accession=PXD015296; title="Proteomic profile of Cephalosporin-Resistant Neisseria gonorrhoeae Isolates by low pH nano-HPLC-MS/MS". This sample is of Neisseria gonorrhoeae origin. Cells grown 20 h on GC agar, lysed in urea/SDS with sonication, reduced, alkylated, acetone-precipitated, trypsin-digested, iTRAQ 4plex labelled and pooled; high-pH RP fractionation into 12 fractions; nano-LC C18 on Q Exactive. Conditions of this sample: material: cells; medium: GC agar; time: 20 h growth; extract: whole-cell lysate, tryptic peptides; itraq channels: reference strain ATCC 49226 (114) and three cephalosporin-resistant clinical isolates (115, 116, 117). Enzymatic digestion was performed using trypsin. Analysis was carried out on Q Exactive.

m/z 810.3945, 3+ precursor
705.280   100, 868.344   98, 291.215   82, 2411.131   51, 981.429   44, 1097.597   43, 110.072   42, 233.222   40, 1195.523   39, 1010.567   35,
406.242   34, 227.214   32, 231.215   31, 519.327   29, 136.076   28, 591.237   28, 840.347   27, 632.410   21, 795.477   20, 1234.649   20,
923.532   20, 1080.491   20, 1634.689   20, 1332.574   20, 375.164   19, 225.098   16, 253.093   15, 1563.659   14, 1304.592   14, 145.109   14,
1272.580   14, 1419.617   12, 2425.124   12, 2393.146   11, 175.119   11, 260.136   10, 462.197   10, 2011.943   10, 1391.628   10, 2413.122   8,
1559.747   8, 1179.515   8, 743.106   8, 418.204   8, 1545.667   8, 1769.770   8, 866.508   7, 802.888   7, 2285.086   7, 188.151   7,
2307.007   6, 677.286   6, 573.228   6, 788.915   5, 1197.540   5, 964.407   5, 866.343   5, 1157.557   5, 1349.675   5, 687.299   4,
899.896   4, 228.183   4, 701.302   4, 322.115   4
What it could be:
* (+144.10)-DDSENYLVDHSSGAYLIDK(+144.10), probability 99%
Mods: an iTRAQ 4-plex tag on the N-terminus and an iTRAQ 4-plex tag on K19
Chemical formula: C100[13C]6H161N25[15N]2O38
Mass error: -0.9 ppm
Explained intensity: 74%
Backbone bonds with an ion: 18 of 18
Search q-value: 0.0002
Precursor neutral mass: 2428.162 Da
Matched peaks:
* 110.07 = imm(H)
* 136.08 = imm(Y)
* 145.11 = tag ion
* 225.10 = internal HS
* 253.09 = internal DH
* 260.14 = b1
* 291.22 = y1
* 375.16 = b2
* 406.24 = y2
* 462.20 = b3
* 519.33 = y3
* 573.23 = b4-H2O
* 591.24 = b4
* 632.41 = y4
* 677.29 = a5
* 701.30 = b11-H2O++
* 705.28 = b5
* 795.48 = y5
* 840.35 = a6
* 866.51 = y6
* 868.34 = b6
* 923.53 = y7
* 964.41 = b7-NH3
* 981.43 = b7
* 1010.57 = y8
* 1080.49 = b8
* 1097.60 = y9
* 1195.52 = b9
* 1234.65 = y10
* 1304.59 = a10
* 1332.57 = b10
* 1349.68 = y11
* 1391.63 = a11
* 1419.62 = b11
* 1545.67 = b13-H2O
* 1563.66 = b13
* 1634.69 = b14